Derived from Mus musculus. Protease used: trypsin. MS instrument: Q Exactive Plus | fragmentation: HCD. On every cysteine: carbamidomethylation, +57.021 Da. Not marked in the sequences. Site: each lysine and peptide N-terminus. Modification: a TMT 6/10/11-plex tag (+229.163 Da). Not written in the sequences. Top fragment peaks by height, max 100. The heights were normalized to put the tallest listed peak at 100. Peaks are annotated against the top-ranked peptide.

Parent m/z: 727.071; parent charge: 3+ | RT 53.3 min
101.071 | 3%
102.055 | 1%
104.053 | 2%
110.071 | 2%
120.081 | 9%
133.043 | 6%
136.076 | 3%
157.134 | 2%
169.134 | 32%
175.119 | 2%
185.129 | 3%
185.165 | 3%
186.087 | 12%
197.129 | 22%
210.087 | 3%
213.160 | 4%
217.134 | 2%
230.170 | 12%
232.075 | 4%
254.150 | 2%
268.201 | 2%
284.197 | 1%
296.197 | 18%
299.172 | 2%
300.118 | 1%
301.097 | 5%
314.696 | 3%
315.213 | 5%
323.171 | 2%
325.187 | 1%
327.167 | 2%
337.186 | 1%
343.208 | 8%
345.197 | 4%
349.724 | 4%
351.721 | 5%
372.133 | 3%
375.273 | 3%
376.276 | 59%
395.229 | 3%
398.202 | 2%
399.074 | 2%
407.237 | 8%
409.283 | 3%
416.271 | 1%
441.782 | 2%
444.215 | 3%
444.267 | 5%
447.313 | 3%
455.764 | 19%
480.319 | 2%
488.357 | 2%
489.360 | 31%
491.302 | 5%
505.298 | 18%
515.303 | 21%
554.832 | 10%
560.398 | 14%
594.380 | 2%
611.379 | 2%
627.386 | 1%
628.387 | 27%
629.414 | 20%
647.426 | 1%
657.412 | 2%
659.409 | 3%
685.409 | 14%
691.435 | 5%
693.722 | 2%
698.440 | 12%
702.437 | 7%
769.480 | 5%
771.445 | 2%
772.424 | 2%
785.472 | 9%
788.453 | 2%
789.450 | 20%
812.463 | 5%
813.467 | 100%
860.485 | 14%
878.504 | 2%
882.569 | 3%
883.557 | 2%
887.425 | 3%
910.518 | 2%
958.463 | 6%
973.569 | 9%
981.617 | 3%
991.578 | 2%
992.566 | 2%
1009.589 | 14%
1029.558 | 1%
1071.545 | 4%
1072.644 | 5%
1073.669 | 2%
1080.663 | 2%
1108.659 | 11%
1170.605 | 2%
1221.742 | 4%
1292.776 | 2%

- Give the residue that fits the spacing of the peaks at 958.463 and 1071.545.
  Gap: 113.082 | Match: leucine or isoleucine (L/I) | Residue mass: 113.084

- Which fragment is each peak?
  376.276 → y1+ +K
489.360 → y2+ +L
560.398 → y3+ +A
887.425 → y5+ +CS(ph)
444.215 → y5++
958.463 → y6+ +A
1071.545 → y7+ +L
345.197 → b1+ +D
444.267 → b2+ +V
515.303 → b3+ +A
628.387 → b4+ +L
685.409 → b5+ +G
813.467 → b6+ +Q
910.518 → b7+ +P
1009.589 → b8+ +V
1108.659 → b9+ +V
1221.742 → b10+ +L
1292.776 → b11+ +A
629.414 → y4-H3PO4+
315.213 → y4-H3PO4++
789.450 → y5-H3PO4+
395.229 → y5-H3PO4++
860.485 → y6-H3PO4+
973.569 → y7-H3PO4+
1072.644 → y8-H3PO4+
991.578 → b8-H2O+
992.566 → b8-NH3+
416.271 → a2+
657.412 → a5+
785.472 → a6+
1080.663 → a9+
157.134 → internal AL-CO
169.134 → internal PV-CO
185.129 → internal AL
185.165 → internal VL-CO
186.087 → internal GQ
197.129 → internal PV
213.160 → internal VL
232.075 → internal AC
284.197 → internal VAL
296.197 → internal PVV
299.172 → internal LGQ
325.187 → internal QPV
399.074 → internal ACS(ph)
409.283 → internal PVVL
480.319 → internal PVVLA
101.071 → Q immonium
133.043 → C(cam) immonium
230.170 → cleaved tag

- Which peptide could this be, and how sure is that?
  DVALGQPVVLACS(ph)ALK, confident

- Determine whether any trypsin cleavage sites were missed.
  None were missed.

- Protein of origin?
  Probable gluconokinase (Idnk, Q8R0J8), residues 72 to 87.